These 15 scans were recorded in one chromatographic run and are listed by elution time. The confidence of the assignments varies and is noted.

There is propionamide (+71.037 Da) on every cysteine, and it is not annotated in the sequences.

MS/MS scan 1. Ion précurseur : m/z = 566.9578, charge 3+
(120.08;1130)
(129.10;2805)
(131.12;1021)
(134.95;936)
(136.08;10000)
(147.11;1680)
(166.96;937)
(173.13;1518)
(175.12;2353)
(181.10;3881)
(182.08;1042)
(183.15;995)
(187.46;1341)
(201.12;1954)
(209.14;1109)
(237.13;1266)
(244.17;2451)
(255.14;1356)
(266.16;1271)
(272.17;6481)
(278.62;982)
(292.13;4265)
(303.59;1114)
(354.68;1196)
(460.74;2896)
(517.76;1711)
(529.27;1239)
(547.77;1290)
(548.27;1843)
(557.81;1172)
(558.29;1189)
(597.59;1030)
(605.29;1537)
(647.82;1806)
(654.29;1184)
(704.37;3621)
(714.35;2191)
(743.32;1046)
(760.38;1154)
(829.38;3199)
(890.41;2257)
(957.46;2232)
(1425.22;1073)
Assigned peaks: 175.12 = y1 +R | 272.17 = y2 +P | 529.27 = y5 +AGE | 714.35 = y7 +AN | 829.38 = y8 +N(deam) | 957.46 = y9 +K | 547.77 = y10++ +H | 647.82 = y12++ +SI | 704.37 = y13++ +L | 292.13 = b2 +YQ | 255.14 = y2-NH3 | 173.13 = internal LS-CO | 201.12 = internal LS | 266.16 = internal HK | 136.08 = Y immonium
Suggested sequence: YQLSIHKN(deam)ANAGEPR (good, 95%)
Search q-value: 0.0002

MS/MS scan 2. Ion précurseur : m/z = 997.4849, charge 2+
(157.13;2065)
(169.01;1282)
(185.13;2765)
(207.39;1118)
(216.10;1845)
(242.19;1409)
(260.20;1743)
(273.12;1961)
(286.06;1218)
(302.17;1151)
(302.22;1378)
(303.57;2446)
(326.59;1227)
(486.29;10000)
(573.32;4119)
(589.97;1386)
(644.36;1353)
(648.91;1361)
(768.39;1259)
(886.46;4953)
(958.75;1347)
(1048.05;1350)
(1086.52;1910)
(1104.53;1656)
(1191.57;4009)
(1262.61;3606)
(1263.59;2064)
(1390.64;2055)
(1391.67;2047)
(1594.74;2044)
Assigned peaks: 260.20 = y2 +IK | 486.29 = y4 +PE | 573.32 = y5 +S | 644.36 = y6 +A | 886.46 = y8 +NQ | 1104.53 = y9 +W(diox) | 1191.57 = y10 +S | 1262.61 = y11 +A | 1390.64 = y12 +Q | 1594.74 = y14 +GF | 185.13 = b2 +AL | 242.19 = y2-H2O | 1086.52 = y9-H2O | 157.13 = a2 | 216.10 = internal SQ | 273.12 = internal SQG
Suggested sequence: ALSQGFQASW(diox)NQASPEIK (good, 90%)
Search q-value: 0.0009

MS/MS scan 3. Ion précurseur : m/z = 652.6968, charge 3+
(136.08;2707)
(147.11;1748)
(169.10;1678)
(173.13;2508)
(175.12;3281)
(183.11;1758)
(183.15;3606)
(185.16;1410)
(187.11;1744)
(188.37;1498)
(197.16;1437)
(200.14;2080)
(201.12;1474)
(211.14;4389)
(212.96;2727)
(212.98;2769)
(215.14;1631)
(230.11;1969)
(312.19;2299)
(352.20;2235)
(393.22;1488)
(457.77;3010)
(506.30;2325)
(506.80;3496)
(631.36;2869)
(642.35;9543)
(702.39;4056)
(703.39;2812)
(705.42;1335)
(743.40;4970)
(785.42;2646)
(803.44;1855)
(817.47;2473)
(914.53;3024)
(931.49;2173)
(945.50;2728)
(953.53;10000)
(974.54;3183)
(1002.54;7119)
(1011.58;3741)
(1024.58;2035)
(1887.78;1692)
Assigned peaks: 175.12 = y1 +R | 642.35 = y5 | 743.40 = y6 +T | 953.53 = y8 +PL | 1024.58 = y9 +A | 631.36 = b5 | 702.39 = b6 +A | 803.44 = b7 +T | 931.49 = b8 +Q | 1002.54 = b9 +A | 703.39 = y13-H2O++ | 785.42 = b7-H2O | 393.22 = b7-H2O++ | 974.54 = a9 | 169.10 = internal AP | 183.15 = internal PL-CO | 211.14 = internal PL | 215.14 = internal LT | 230.11 = internal TQ | 312.19 = internal PLT
Suggested sequence: LRFDVATQAPLTPEQLR via the M+1 peak (firm, 99%)
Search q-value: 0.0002

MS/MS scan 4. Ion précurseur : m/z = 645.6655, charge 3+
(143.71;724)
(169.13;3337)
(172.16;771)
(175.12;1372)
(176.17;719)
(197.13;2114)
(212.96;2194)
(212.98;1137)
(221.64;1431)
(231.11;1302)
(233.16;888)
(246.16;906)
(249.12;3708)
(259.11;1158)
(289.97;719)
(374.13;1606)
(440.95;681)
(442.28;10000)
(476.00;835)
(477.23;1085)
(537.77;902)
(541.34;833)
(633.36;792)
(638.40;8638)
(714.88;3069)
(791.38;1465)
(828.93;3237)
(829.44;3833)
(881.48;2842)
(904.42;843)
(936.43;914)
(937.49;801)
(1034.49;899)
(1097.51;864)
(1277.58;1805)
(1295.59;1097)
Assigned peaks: 175.12 = y1 +R | 246.16 = y2 +A | 442.28 = y4 +PV | 221.64 = y4++ | 541.34 = y5 +V | 638.40 = y6 +P | 881.48 = y9 +GGE | 633.36 = y12++ +REV | 714.88 = y13++ +Y | 828.93 = y15++ +DI | 477.23 = b7++ | 1295.59 = b11 | 259.11 = b2-H2O | 374.13 = b3-H2O | 936.43 = b7-NH3 | 1034.49 = b8-H2O | 1277.58 = b11-H2O | 249.12 = a2 | 169.13 = internal PV-CO | 197.13 = internal PV | 829.44 = y15++ iso1
Suggested sequence: EFDIYREVGGEPVPVAR via the M+2 peak (firm, 99%)
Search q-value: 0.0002

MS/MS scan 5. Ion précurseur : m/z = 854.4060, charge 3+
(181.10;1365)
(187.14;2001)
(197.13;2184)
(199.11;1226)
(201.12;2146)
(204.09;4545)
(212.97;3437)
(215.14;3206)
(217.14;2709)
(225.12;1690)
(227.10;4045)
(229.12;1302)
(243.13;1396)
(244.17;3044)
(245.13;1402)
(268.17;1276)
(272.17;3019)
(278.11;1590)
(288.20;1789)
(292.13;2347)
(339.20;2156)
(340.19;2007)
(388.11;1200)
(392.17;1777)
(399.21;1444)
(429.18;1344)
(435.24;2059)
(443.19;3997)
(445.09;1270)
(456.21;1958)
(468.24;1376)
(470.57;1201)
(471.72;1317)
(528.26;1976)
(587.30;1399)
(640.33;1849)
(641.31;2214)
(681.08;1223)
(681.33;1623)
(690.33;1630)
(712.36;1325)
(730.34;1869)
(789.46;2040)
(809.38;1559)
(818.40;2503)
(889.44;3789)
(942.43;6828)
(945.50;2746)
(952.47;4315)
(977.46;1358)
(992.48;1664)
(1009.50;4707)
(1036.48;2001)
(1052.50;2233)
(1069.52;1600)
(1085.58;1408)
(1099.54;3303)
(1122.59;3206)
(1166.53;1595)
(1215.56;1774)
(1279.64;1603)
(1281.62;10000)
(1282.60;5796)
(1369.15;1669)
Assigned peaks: 399.21 = y3 +HSR | 528.26 = y4 +E | 730.34 = y6 +TT | 942.43 = y8 +PD | 471.72 = y8++ | 1281.62 = y11 +PEL | 641.31 = y11++ | 245.13 = b2 +MI | 392.17 = b3 +M(ox) | 1166.53 = y10-H2O | 217.14 = a2 | 340.19 = internal PEL
Suggested sequence: MIM(ox)FLDELGNVPELPDTTEHSR via the M+1 peak (fair, 80%)

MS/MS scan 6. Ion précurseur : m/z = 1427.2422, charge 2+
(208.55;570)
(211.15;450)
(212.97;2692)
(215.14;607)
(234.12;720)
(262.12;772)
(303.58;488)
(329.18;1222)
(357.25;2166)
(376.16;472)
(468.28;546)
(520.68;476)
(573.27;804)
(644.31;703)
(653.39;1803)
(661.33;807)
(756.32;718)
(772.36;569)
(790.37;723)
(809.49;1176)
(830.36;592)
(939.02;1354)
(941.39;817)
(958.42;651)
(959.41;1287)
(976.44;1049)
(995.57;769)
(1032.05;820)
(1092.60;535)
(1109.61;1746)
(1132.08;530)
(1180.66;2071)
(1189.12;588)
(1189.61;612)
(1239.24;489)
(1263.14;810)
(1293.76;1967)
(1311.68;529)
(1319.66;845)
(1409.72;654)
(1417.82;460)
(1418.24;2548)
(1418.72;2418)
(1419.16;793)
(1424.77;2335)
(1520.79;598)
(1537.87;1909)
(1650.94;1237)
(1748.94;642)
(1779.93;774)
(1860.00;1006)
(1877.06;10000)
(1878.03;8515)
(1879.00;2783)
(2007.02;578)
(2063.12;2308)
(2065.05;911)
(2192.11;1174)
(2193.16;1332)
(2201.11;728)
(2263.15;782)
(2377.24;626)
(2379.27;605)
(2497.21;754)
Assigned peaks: 357.25 = y3 +PLK | 653.39 = y6 +PAQ | 809.49 = y7 +R | 995.57 = y8 +W | 1109.61 = y9 +N | 1180.66 = y10 +A | 1293.76 = y11 +L | 1424.77 = y12 +M | 1537.87 = y13 +L | 1650.94 = y14 +L | 1877.06 = y16 +PE | 939.02 = y16++ | 2063.12 = y18 +GE | 1032.05 = y18++ | 2192.11 = y19 +E | 2263.15 = y20 +A | 1132.08 = y20++ | 2377.24 = y21 +N | 1189.12 = y21++ | 1319.66 = y23++ +NF | 215.14 = b2 +TL | 329.18 = b3 +N | 661.33 = b6 +FNA | 790.37 = b7 +E | 976.44 = b9 +GE | 468.28 = y4-NH3 | 1092.60 = y9-NH3 | 1860.00 = y16-NH3 | 573.27 = b5-NH3 | 644.31 = b6-NH3 | 772.36 = b7-H2O | 830.36 = b8-NH3 | 958.42 = b9-H2O | 959.41 = b9-NH3 | 1418.24 = precursor-NH3++ | 211.15 = internal PL | 234.12 = internal NF-CO | 262.12 = internal NF | 376.16 = internal NFN
Suggested sequence: TLNFNAEGEPELLMLANWRPAQPLK via the M+1 peak (firm, 99%)
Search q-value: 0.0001

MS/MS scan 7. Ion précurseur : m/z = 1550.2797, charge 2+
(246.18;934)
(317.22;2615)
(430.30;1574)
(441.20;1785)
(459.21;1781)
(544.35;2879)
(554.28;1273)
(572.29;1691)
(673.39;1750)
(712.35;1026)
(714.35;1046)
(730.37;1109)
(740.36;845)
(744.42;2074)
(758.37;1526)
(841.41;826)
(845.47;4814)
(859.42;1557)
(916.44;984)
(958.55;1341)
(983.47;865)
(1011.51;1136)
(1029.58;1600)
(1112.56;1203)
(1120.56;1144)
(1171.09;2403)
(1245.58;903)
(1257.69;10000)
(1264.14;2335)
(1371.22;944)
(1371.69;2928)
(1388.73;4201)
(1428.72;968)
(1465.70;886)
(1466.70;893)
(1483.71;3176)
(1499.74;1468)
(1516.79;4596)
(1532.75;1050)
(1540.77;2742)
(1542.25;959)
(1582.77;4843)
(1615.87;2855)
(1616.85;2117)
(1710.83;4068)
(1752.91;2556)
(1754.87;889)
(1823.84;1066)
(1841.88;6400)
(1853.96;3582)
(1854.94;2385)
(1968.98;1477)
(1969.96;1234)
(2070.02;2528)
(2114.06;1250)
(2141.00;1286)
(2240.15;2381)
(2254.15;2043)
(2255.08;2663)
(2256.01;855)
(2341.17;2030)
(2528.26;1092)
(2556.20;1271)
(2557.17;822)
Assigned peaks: 246.18 = y2 +VK | 317.22 = y3 +A | 430.30 = y4 +L | 544.35 = y5 +N | 673.39 = y6 +E | 744.42 = y7 +A | 845.47 = y8 +T | 958.55 = y9 +I | 1029.58 = y10 +A | 1257.69 = y12 +PM | 1388.73 = y13 +M | 1516.79 = y14 +Q | 1615.87 = y15 +V | 1752.91 = y16 +H | 1853.96 = y17 +T | 1968.98 = y18 +D | 2070.02 = y19 +T | 2240.15 = y21 +GL | 1120.56 = y21++ | 2341.17 = y22 +T | 1171.09 = y22++ | 1264.14 = y23++ +W | 1371.22 = y25++ +TL | 1428.72 = y26++ +D | 459.21 = b4 | 572.29 = b5 +L | 758.37 = b6 +W | 859.42 = b7 +T | 916.44 = b8 +G | 1245.58 = b11 +LTD | 1483.71 = b13 +TH | 1582.77 = b14 +V | 1710.83 = b15 +Q | 1841.88 = b16 +M | 2141.00 = b19 +PMA | 1371.69 = y13-NH3 | 1499.74 = y14-NH3 | 441.20 = b4-H2O | 554.28 = b5-H2O | 740.36 = b6-H2O | 841.41 = b7-H2O | 1011.51 = b9-H2O | 1112.56 = b10-H2O | 1465.70 = b13-H2O | 1823.84 = b16-H2O | 1540.77 = precursor-H2O++ | 1466.70 = b13-H2O iso1
Suggested sequence: LEDTLWTGLTDTHVQMPMAITAENLAVK via the M+1 peak (firm, 99%)
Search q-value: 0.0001

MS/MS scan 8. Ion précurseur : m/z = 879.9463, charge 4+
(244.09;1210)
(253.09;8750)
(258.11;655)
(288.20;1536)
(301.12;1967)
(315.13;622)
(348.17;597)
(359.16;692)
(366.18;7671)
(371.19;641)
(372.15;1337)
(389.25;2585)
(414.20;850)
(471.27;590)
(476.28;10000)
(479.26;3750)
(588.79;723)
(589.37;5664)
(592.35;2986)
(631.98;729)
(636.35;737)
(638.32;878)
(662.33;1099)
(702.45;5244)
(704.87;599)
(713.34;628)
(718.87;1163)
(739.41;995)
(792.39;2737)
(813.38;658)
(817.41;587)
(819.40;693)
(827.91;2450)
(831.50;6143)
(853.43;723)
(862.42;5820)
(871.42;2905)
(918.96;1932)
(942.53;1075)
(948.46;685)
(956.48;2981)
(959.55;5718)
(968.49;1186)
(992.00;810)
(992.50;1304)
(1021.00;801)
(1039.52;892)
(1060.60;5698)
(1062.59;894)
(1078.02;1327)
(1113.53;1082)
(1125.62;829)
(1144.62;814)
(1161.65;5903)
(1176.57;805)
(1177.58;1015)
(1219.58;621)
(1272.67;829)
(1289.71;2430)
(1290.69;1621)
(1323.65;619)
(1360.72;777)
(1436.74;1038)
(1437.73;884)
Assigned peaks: 288.20 = y2 +LR | 389.25 = y3 +T | 476.28 = y4 +S | 589.37 = y5 +L | 702.45 = y6 +L | 831.50 = y7 +E | 959.55 = y8 +Q | 1060.60 = y9 +T | 1161.65 = y10 +T | 1289.71 = y11 +Q | 253.09 = b2 +DH | 366.18 = b3 +I | 479.26 = b4 +L | 592.35 = b5 +L | 739.41 = b6 +F | 968.49 = b8 +ND | 1039.52 = b9 +A | 1176.57 = b10 +H | 588.79 = b10++ | 1323.65 = b11 +F | 662.33 = b11++ | 1436.74 = b12 +L | 718.87 = b12++ | 792.39 = b13++ +M(ox) | 827.91 = b14++ +A | 871.42 = b15++ +S | 956.48 = b17++ +LG | 992.00 = b18++ +A | 1078.02 = b20++ +GD | 1113.53 = b21++ +A | 1177.58 = b22++ +Q | 942.53 = y8-NH3 | 471.27 = y8-H2O++ | 1144.62 = y10-NH3 | 1272.67 = y11-NH3 | 636.35 = y11-H2O++ | 348.17 = b3-H2O | 819.40 = b14-NH3++ | 862.42 = b15-H2O++ | 918.96 = b16-H2O++ | 1219.58 = b23-NH3++ | 244.09 = internal AGD | 258.11 = internal QE | 301.12 = internal NDA | 315.13 = internal DAQ | 359.16 = internal TQE | 371.19 = internal QEL | 372.15 = internal GDAQ | 992.50 = b18++ iso1
Suggested sequence: DHILLFNDAHFLM(ox)ASLGAGDAQTTQELLSTLR via the M+2 peak (firm, 98%)
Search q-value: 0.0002

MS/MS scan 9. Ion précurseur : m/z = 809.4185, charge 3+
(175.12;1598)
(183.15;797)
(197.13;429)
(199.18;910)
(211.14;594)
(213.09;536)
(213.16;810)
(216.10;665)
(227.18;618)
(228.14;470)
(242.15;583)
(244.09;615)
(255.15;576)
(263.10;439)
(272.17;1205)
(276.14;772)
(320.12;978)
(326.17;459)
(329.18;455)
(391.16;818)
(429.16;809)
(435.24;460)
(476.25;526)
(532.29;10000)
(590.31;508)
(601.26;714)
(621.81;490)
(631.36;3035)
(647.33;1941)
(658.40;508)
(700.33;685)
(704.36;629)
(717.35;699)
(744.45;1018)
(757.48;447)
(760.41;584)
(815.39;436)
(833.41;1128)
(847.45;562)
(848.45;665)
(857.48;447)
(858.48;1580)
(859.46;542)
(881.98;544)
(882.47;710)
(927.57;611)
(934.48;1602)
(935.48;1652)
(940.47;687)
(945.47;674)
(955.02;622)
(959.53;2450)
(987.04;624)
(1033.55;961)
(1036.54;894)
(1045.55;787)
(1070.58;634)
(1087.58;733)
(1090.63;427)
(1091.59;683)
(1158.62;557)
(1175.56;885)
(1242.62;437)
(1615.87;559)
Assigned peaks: 175.12 = y1 +R | 590.31 = y5 | 647.33 = y6 +G | 760.41 = y7 +L | 847.45 = y8 +S | 934.48 = y9 +S | 1033.55 = y10 +V | 940.47 = b9 | 833.41 = y16-NH3++ | 1242.62 = b12-NH3 | 621.81 = b12-NH3++ | 848.45 = y8 iso1 | 935.48 = y9 iso1
Suggested sequence: GSEKPLEQAFATMVSSLGNGMIR via the M+3 peak (good, 90%)
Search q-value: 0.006

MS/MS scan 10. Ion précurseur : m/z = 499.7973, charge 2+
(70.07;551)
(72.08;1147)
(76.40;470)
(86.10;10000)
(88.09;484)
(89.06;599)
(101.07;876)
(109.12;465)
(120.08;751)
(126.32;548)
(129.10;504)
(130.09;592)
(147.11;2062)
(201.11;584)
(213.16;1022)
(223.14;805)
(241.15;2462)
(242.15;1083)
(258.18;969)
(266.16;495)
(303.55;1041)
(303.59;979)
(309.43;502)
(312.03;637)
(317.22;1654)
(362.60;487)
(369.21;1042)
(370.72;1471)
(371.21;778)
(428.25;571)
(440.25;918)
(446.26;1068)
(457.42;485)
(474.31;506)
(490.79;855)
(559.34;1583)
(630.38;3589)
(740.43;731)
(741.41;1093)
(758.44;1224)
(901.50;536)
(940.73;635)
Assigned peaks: 147.11 = y1 +K | 317.22 = y3 +GL | 446.26 = y4 +E | 559.34 = y5 +L | 630.38 = y6 +A | 758.44 = y7 +Q | 241.15 = b2 +(fo)-VL | 369.21 = b3 +Q | 440.25 = b4 +A | 129.10 = y1-H2O | 130.09 = y1-NH3 | 428.25 = y4-H2O | 740.43 = y7-H2O | 741.41 = y7-NH3 | 370.72 = y7-H2O++ | 371.21 = y7-NH3++ | 223.14 = b2-H2O | 213.16 = a2 | 490.79 = precursor-H2O++ | 242.15 = internal LQ | 72.08 = V immonium | 86.10 = L/I immonium | 101.07 = Q immonium
Suggested sequence: (fo)-VLQALEGLK (good, 85%)
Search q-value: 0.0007

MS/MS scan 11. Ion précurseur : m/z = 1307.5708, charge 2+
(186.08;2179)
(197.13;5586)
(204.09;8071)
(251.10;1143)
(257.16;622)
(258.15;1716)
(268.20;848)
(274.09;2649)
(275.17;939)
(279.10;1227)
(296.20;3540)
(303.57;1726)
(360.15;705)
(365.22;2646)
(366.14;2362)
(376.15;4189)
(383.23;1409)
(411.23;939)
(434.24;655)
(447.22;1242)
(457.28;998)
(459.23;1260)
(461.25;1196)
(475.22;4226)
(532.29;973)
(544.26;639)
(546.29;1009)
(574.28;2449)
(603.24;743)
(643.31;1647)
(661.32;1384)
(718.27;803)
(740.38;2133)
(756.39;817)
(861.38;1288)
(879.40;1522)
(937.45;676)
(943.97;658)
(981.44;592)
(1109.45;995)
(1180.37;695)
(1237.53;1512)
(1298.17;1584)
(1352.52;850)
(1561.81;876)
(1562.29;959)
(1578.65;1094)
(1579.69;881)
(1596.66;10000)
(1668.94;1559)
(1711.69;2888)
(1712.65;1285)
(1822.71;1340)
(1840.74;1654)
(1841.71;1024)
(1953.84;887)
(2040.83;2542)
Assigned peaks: 275.17 = y2 +QK | 461.25 = y3 +W | 532.29 = y4 +A | 879.40 = y6 +W(diox)E | 1109.45 = y8 +DD | 1237.53 = y9 +Q | 1352.52 = y10 +D | 1596.66 = y12 +PF | 1711.69 = y13 +D | 1840.74 = y14 +E | 2040.83 = y16 +SI | 279.10 = b2 +DY | 376.15 = b3 +P | 475.22 = b4 +V | 574.28 = b5 +V | 661.32 = b6 +S | 1953.84 = b16 | 257.16 = y2-H2O | 258.15 = y2-NH3 | 861.38 = y6-H2O | 1578.65 = y12-H2O | 1822.71 = y14-H2O | 643.31 = b6-H2O | 756.39 = b7-H2O | 251.10 = a2 | 447.22 = a4 | 546.29 = a5 | 197.13 = internal PV | 296.20 = internal PVV | 360.15 = internal DPF | 383.23 = internal PVVS | 603.24 = internal PFDQD | 718.27 = internal PFDQDD
Suggested sequence: DYPVVSIEDPFDQDDW(diox)EAWQK (fair, 65%)

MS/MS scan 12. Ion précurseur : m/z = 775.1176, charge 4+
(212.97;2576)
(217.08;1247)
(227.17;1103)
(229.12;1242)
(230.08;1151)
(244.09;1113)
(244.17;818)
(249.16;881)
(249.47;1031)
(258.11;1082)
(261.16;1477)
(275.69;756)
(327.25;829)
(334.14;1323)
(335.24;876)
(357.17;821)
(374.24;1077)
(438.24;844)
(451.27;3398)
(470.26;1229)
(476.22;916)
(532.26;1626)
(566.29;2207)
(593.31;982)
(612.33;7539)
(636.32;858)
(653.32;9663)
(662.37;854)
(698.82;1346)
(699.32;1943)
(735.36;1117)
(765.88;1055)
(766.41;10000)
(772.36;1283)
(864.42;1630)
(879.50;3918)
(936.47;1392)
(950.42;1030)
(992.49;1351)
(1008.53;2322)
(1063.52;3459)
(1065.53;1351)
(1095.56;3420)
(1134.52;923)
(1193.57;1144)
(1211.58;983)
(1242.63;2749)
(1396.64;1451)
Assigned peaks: 451.27 = y3 +YIR | 566.29 = y4 +D | 653.32 = y5 +S | 766.41 = y6 +L | 879.50 = y7 +L | 1008.53 = y8 +E | 1095.56 = y9 +S | 1242.63 = y10 +F | 229.12 = b2 +ID | 357.17 = b3 +Q | 470.26 = b4 +L | 864.42 = b7 +HQE | 992.49 = b8 +Q | 1063.52 = b9 +A | 532.26 = b9++ | 1396.64 = b12 +FAD | 698.82 = b12++ | 772.36 = b13++ +F | 1193.57 = b10-NH3 | 217.08 = internal SE | 227.17 = internal LL | 244.09 = internal DQ | 258.11 = internal QE | 334.14 = internal FAD | 699.32 = b12++ iso1
Suggested sequence: IDQLHQEQAFADFYM(ox)FSELLSDYIR via the M+2 peak (firm, 99%)
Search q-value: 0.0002

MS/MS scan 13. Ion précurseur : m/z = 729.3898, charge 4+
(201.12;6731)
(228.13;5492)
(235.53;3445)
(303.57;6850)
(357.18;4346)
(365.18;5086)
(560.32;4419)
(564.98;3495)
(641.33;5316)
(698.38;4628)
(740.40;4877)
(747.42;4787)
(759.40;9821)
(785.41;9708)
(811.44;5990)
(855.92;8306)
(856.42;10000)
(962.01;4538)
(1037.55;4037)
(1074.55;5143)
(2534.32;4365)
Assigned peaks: 365.18 = y3 +AM(ox)K | 641.33 = y5 +YI | 740.40 = y6 +V | 811.44 = y7 +A | 1037.55 = y19++ | 228.13 = b2 +LN | 357.18 = b3 +E
Suggested sequence: LNEIVEAANAVISHIDQTALAVYIAM(ox)K via the M+1 peak (good, 90%)
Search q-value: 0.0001

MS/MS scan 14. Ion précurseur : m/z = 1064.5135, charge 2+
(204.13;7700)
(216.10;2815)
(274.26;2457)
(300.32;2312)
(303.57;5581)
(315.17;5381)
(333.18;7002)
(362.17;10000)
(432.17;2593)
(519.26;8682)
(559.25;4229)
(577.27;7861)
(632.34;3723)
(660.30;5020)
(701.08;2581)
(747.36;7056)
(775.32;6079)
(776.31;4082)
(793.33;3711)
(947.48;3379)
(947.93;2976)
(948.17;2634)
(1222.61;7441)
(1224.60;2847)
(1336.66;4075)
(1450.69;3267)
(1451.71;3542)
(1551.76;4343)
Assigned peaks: 204.13 = y2 +GK | 333.18 = y3 +E | 519.26 = y4 +W | 632.34 = y5 +L | 747.36 = y6 +D | 947.48 = y8 +TV | 1222.61 = y10 +FQ | 1450.69 = y12 +DI | 1551.76 = y13 +T | 362.17 = b3 +(fo)-YGI | 577.27 = b5 +NT | 793.33 = b7 +TD | 315.17 = y3-H2O | 559.25 = b5-H2O | 660.30 = b6-H2O | 775.32 = b7-H2O | 776.31 = b7-NH3 | 216.10 = internal NT | 1451.71 = y12 iso1
Suggested sequence: (fo)-YGINTTDIFQTVDLWEGK (good, 90%)
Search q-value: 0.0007

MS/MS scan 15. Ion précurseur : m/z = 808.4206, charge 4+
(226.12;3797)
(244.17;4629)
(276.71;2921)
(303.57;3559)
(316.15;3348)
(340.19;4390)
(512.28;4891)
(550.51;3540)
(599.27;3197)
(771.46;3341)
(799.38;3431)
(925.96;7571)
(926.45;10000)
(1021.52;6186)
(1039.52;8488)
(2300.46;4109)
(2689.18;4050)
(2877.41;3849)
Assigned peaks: 925.96 = y16++ | 926.45 = b9 | 1039.52 = b10 +L | 1021.52 = b10-H2O | 316.15 = internal VDT | 340.19 = internal LPE
Suggested sequence: EAEGSLPELLLAGVDTTSNTLTWALYHLSK via the M+1 peak (tentative, 60%)

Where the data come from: The biological material was derived from Bos taurus. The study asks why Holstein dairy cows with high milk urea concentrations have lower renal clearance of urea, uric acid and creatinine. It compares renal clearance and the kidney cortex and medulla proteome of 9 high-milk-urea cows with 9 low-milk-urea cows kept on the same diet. Sample details: strain: German Holstein; material: kidney cortex and medulla; medium: total mixed ration, 15% crude protein. For digestion, trypsin was used. The instrument in this experiment was Q Exactive HF.